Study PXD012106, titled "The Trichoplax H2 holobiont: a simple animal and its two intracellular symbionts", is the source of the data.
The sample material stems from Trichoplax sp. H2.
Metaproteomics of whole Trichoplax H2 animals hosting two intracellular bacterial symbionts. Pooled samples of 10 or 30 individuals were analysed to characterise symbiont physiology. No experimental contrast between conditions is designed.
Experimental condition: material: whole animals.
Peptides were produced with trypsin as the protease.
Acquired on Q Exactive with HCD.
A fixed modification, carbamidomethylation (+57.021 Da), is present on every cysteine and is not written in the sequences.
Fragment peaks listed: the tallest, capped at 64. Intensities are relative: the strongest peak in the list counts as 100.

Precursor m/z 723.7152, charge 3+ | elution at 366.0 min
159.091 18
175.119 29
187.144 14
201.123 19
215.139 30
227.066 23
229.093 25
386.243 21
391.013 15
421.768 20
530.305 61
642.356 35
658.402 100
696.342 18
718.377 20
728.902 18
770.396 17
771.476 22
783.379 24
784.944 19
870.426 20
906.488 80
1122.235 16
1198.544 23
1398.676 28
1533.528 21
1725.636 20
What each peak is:
mz,ion
175.119,y1
530.305,y4
658.402,y5
771.476,y6
386.243,y6++
421.768,y7++
784.944,y13++
906.488,y15++
642.356,y16+++
870.426,b7
1398.676,b12
227.066,b2-H2O
Peptide candidates:
#1 [Acetyl]-SDLDQLRQEAEALKNQIR	90%
Mods: acetylation on the N-terminus | Monoisotopic mass: 2168.1186 Da | Share of listed intensity explained: 61% | Bond coverage: 9 of 17 | Protein: G protein beta 1 subunit (TRIADDRAFT_64010, B3RZG6)